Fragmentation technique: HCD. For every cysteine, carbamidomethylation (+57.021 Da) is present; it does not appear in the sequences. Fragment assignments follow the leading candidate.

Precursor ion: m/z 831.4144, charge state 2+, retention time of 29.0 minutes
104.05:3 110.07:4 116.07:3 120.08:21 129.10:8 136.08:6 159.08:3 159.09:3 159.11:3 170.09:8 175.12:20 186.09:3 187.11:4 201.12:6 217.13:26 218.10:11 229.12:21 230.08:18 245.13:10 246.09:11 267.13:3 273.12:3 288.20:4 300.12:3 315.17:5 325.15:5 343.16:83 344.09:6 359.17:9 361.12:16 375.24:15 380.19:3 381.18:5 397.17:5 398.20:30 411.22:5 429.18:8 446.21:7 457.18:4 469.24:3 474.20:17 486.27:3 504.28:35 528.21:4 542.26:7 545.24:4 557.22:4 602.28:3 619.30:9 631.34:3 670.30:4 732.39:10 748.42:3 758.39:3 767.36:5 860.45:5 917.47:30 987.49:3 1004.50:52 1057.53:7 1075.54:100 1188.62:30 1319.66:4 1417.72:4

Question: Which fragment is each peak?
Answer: 175.12 = y1, 288.20 = y2, 375.24 = y3, 504.28 = y4, 619.30 = y5, 732.39 = y6, 860.45 = y7, 917.47 = y8, 1004.50 = y9, 1075.54 = y10, 1188.62 = y11, 1319.66 = y12, 229.12 = b2, 343.16 = b3, 474.20 = b4, 486.27 = y4-H2O, 602.28 = y5-NH3, 1057.53 = y10-H2O, 325.15 = b3-H2O, 457.18 = b4-NH3, 201.12 = a2, 315.17 = a3, 446.21 = a4, 159.08 = internal-AS, 186.09 = internal-GQ, 218.10 = internal-NM-CO, 230.08 = internal-DN, 246.09 = internal-NM, 273.12 = internal-SGQ, 359.17 = internal-NMI, 361.12 = internal-DNM, 104.05 = imm M

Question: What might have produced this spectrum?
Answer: LDNMIASGQLDESIR 0.99